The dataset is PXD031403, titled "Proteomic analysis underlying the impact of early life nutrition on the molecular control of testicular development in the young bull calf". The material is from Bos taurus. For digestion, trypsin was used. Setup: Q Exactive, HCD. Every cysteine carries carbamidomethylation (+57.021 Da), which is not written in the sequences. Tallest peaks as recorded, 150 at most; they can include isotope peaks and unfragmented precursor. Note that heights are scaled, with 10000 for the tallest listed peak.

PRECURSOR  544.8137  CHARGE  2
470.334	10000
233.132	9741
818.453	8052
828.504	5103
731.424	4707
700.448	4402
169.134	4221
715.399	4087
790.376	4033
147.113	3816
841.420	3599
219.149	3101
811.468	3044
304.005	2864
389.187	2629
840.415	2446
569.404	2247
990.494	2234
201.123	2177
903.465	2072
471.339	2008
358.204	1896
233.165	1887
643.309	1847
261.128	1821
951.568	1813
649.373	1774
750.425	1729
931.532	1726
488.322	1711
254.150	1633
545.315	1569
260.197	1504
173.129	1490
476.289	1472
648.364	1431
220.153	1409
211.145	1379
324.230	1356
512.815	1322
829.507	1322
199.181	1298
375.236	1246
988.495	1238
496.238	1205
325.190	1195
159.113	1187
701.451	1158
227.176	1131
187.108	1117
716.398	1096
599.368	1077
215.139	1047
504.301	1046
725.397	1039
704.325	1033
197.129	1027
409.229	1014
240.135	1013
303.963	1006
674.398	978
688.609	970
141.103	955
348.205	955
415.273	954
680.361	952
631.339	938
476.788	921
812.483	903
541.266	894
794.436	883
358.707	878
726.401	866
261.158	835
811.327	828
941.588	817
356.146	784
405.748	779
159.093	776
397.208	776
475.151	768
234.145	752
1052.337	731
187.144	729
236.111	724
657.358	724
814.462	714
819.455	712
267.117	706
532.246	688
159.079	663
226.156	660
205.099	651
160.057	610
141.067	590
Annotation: y4 (470.334); a2 (233.132); y7 (828.504); y6 (700.448); y1 (147.113); b3 (389.187); y5 (569.404); y4 13C (471.339); b2 (261.128); y2 (260.197); PLL internal (324.230); p-CH4SO++ (512.815); y7 13C (829.507); b3-CH4SO (325.190); y6 13C (701.451); b2-CH4SO (197.129); y8 (941.588)
Matches:
  M(ox)LQMVPLLK | high
Error: -0.5 ppm | Bonds covered: 7 of 8 | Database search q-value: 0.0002 | Protein match: Cholesterol side-chain cleavage enzyme, mitochondrial (CYP11A1, P00189) | Observed mass: 1087.613 Da | Residues whose order the peaks leave open: P6-L7
Another precursor seems to contribute: GTLSGWILSR, 2+, precursor 545.31. Ions: y3 (375.236); y4 (488.322); y5 (674.398); y6 (731.424); y7 (818.453); y8 (931.532)